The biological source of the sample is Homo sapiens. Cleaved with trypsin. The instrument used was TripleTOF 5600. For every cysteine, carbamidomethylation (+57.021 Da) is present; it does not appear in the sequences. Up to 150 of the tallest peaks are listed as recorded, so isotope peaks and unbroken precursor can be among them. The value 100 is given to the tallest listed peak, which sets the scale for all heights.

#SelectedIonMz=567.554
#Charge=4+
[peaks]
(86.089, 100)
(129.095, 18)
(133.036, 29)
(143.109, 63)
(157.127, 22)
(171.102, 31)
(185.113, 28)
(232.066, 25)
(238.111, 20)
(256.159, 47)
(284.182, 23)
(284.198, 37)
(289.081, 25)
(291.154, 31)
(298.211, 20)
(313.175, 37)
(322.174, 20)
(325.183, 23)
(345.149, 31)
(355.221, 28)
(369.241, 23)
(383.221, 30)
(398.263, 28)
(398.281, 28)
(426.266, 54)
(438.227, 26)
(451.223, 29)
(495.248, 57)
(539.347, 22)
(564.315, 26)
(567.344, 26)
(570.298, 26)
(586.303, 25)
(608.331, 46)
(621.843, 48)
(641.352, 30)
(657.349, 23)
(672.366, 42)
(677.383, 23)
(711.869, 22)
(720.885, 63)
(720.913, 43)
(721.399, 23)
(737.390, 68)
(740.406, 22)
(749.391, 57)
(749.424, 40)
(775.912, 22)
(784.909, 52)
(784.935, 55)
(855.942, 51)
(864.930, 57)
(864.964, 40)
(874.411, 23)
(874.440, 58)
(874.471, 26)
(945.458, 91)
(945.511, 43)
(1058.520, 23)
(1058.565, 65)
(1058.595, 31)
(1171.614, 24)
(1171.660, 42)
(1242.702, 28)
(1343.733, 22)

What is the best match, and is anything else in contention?
GLIAAICAGPTALLAHEIGFGSK
Confidence in the match: 99%
Alternatives: none found

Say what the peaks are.
b3	284.198
internal LIA	298.211
b5	426.266
y4	438.227
y5	495.248
b6	539.347
internal PTALLA	567.344
y6	608.331
y12^2	621.843
y13^2	672.366
y14^2	720.885
y7	737.390
y15-18^2	740.406
y15^2	749.391
y16-18^2	775.912
y16^2	784.935
y17-18^2	855.942
y17^2	864.930
y8	874.440
y9	945.458
y10	1058.565
y11	1171.660
y12	1242.702
y13	1343.733

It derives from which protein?
Parkinson disease protein 7 (PARK7, Q99497), residues 100 to 122.

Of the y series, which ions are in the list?
y4, y5, y6, y7, y8, y9, y10, y11, y12, y13, y14, y15, y16 and y17.

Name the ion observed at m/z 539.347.
m/z 539.347 is b6: the first 6 residues (GLIAAI), charge 1+.

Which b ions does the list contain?
b3, b5 and b6.